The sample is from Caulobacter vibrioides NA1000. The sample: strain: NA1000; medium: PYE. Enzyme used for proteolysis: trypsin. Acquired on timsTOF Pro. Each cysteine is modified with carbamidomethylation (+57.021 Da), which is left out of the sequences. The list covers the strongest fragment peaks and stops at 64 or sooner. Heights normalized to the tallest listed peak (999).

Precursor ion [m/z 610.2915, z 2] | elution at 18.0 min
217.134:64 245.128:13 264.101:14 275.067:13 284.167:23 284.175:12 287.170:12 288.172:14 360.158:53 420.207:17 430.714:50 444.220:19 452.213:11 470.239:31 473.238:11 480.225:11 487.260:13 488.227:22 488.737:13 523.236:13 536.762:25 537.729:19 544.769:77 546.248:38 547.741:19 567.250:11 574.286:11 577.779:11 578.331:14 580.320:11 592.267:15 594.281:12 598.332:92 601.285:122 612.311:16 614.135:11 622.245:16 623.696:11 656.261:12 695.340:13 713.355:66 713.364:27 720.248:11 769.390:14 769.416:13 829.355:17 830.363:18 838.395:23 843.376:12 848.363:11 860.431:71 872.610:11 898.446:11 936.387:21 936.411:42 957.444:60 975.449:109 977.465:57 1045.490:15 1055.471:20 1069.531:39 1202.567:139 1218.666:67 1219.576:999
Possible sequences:
1. MLDFDKGEHK (prob. 99%)
Chemical formula: C53H82N14O17S
Precursor error: -1.5 ppm
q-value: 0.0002
Precursor neutral mass: 1218.568 Da
Ion assignments: 217.134: a_2; 245.128: b_2; 284.175: y_2; 360.158: b_3; 430.714: y_7(2+); 470.239: y_4; 488.227: y_8(2+); 544.769: y_9(2+); 580.320: y_5-H2O; 598.332: y_5; 601.285: precursor-H2O(2+); 622.245: b_5; 695.340: y_6-H2O; 713.355: y_6; 860.431: y_7; 936.411: b_8; 957.444: y_8-H2O; 975.449: y_8; 1055.471: b_9-H2O; 1219.576: precursor